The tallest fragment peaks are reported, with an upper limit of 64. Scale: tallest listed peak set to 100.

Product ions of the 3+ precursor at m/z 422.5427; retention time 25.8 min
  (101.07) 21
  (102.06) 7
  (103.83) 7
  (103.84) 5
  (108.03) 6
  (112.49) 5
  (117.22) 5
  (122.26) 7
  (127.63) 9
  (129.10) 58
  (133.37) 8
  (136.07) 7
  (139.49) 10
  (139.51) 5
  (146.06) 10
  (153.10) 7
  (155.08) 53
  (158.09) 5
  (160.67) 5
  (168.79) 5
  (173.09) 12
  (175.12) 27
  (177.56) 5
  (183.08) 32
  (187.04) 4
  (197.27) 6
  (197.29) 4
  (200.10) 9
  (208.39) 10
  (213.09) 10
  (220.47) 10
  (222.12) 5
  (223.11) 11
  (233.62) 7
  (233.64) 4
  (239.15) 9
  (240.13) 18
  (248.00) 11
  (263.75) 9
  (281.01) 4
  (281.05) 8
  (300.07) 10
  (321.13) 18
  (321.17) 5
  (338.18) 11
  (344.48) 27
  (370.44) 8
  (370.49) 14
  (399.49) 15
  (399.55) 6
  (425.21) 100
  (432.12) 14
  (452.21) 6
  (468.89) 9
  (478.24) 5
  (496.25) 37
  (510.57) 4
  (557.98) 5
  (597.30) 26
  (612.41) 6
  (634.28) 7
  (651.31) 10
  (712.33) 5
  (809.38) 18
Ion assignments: 101.07 imm(Q); 102.06 a(1)+; 136.07 imm(Y); 158.09 y(1)-NH3+; 173.09 a(2)+; 175.12 y(1)+; 183.08 b(2)-H2O+; 338.18 y(2)+; 425.21 y(3)+; 478.24 y(4)-H2O+; 496.25 y(4)+; 597.30 y(5)+; 651.31 b(6)-H2O+; 712.33 y(6)+; 809.38 y(7)+
First choice: EAQKPDTASYR [confident, 99%]
Modifications: none
Calculated monoisotopic mass: 1264.6048 Da
Matched intensity: 39%
Observed mass: 1264.606 Da
Order not shown by the fragments: E1-K4

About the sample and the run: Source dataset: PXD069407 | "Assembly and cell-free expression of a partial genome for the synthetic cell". A multicistronic plasmid carrying several genes relevant to a synthetic cell, forming a partial minimal genome, was expressed in the recombinant PURE cell-free system. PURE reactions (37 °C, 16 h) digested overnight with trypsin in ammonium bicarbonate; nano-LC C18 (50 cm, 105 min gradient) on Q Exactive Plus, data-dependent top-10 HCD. Sample conditions: material: cell-free expression reaction (PURE system); time: 16 h at 37 °C; extract: tryptic digest. Protein cleavage by trypsin.